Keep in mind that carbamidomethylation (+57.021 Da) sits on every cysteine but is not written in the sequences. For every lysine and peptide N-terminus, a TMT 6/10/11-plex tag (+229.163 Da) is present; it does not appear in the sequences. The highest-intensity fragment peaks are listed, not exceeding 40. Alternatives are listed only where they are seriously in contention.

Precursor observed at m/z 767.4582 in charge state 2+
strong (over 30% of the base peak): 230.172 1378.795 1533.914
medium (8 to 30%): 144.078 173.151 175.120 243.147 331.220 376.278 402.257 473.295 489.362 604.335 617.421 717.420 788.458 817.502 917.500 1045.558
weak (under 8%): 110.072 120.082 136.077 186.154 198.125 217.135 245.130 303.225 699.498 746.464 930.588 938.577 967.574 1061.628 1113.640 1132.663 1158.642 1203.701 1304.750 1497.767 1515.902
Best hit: TAAMLAEQLK - 0.55; or TAAMLAEQIK - 0.40
Assigned peaks for the first candidate: 1533.91 prec; 230.17 tag ion; 376.28 y1; 473.30 b3; 604.34 b4; 489.36 y2; 717.42 b5; 402.26 b2; 331.22 b1; 817.50 y5; 917.50 b7; 788.46 b6; 617.42 y3; 1045.56 b8; 746.46 y4; 1203.70 y9; 303.23 a1; 930.59 y6; 1061.63 y7; 1132.66 y8; 1158.64 b9

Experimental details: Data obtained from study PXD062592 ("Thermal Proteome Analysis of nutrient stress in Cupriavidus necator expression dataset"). Species: Cupriavidus necator H16. The sample: strain: H16; material: cells. Peptides were generated by digestion with trypsin. Acquired on Q Exactive. Fragment m/z values are singly charged equivalents where a charge could be assigned, and as recorded otherwise.